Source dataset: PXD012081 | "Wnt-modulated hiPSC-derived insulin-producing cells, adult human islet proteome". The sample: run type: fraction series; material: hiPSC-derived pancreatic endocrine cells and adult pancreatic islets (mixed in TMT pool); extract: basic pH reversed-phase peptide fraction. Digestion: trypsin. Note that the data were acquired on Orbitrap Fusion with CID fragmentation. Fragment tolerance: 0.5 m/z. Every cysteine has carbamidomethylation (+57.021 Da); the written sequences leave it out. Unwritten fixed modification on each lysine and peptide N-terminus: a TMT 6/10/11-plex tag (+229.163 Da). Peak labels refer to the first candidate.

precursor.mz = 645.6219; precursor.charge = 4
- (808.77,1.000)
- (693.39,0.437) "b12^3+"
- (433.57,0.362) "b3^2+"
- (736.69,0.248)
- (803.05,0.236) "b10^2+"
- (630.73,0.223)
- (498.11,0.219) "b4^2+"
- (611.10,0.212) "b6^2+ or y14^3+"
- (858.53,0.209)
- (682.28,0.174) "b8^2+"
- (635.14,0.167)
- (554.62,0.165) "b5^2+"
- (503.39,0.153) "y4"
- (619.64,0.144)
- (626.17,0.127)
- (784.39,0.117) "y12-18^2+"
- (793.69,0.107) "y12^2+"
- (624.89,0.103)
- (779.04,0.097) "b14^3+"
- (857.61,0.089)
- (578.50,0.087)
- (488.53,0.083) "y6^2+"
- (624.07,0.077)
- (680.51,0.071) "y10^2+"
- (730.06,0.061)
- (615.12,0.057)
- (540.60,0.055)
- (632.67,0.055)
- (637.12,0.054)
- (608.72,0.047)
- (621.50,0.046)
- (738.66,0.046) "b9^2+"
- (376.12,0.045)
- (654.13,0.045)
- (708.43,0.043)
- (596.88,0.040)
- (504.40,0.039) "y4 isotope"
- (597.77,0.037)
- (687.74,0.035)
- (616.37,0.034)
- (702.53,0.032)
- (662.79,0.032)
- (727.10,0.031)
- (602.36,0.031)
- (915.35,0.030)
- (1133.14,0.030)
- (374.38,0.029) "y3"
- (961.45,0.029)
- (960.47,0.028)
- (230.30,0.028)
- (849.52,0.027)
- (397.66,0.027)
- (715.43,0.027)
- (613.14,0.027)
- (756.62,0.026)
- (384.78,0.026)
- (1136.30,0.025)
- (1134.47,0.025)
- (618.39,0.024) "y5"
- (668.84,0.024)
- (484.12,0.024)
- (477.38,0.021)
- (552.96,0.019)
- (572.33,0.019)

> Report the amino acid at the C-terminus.
It is arginine (R).

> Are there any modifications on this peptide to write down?
No, nothing to report.

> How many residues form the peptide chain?
Residues: 16.

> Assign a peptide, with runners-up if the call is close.
  YKDEILAALEKDEQAR 0.99